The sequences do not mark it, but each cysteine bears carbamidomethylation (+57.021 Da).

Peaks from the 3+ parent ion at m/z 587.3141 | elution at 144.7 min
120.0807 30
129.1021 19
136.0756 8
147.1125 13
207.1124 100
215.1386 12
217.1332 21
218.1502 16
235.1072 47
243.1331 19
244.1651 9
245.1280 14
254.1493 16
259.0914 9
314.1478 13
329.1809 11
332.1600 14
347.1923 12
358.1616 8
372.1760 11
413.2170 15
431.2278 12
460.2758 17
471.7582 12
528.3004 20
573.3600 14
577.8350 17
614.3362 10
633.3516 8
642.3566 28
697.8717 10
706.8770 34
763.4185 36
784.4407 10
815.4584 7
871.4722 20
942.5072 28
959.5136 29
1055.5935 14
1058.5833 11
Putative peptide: SFLEEVLASGLHSRSK
Conf.: 99%
Precursor mass error: -3.4 ppm
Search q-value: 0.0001
Protein: Vacuolar protein sorting-associated protein 45 (VPS45, Q9NRW7)
Species: Homo sapiens
Neutral mass: 1758.920 Da
Marked peaks:
120.0807 30 imm(F)
129.1021 19 y1-H2O
136.0756 8 ?
147.1125 13 y1
207.1124 100 a2
215.1386 12 internal LE-CO
217.1332 21 ?
218.1502 16 ?
235.1072 47 b2
243.1331 19 internal LE
244.1651 9 ?
245.1280 14 ?
254.1493 16 ?
259.0914 9 internal EE
314.1478 13 ?
329.1809 11 internal LASG
332.1600 14 ?
347.1923 12 ?
358.1616 8 internal EEV
372.1760 11 internal LEE
413.2170 15 ?
431.2278 12 ?
460.2758 17 ?
471.7582 12 y9²⁺
528.3004 20 y10²⁺
573.3600 14 ?
577.8350 17 y11²⁺
614.3362 10 y5
633.3516 8 y12-H2O²⁺
642.3566 28 y12²⁺
697.8717 10 y13-H2O²⁺
706.8770 34 y13²⁺
763.4185 36 y14²⁺
784.4407 10 y7
815.4584 7 ?
871.4722 20 y8
942.5072 28 y9
959.5136 29 ?
1055.5935 14 y10
1058.5833 11 ?

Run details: The biological material was derived from Homo sapiens. Recorded for this sample: material: brain; extract: sarkosyl-insoluble fraction; method: label-free LC-MS/MS, Q Exactive Plus. Protein digestion was performed with trypsin. Fragmentation used: HCD.